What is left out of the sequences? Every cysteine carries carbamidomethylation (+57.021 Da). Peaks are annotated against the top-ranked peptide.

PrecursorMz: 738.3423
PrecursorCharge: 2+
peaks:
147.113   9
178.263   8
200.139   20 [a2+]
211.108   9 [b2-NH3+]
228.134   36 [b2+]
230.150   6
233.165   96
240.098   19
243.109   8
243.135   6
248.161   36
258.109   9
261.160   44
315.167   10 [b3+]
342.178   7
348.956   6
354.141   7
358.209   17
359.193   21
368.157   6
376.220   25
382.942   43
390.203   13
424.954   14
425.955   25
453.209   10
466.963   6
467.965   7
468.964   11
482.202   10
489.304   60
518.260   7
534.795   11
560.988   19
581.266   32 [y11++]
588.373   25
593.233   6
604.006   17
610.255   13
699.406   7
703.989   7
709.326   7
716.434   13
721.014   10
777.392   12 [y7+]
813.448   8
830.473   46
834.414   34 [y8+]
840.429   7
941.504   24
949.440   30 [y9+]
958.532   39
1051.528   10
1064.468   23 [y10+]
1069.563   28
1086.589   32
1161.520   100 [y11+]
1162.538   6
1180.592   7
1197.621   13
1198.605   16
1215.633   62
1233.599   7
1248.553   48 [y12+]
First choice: NLSPDDGGSVEVMR (90%)
Theoretical neutral mass: 1474.6722 Da; Cleavages seen: 6 of 13; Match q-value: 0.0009; From protein: WD repeat domain 36 (Wdr36, Q3TAQ9); Position in protein: 809-822; Species: Mus musculus; Precursor neutral mass: 1474.670 Da; Order not fixed by the main ion series: N1-L2, G8-R14

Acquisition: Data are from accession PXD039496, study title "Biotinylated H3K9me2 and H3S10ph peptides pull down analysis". The sample is from Mus musculus. The sample: strain: EGFP-SSC cell line; material: spermatogonial stem cell lysate; treatment: H3S10ph peptide bait; time: 48 h differentiation co-culture; extract: biotin-streptavidin peptide pull-down, on-bead digest. Proteins were cut into peptides with trypsin. Run on Orbitrap Fusion Lumos. Note that fragments of known charge are reported as if singly charged.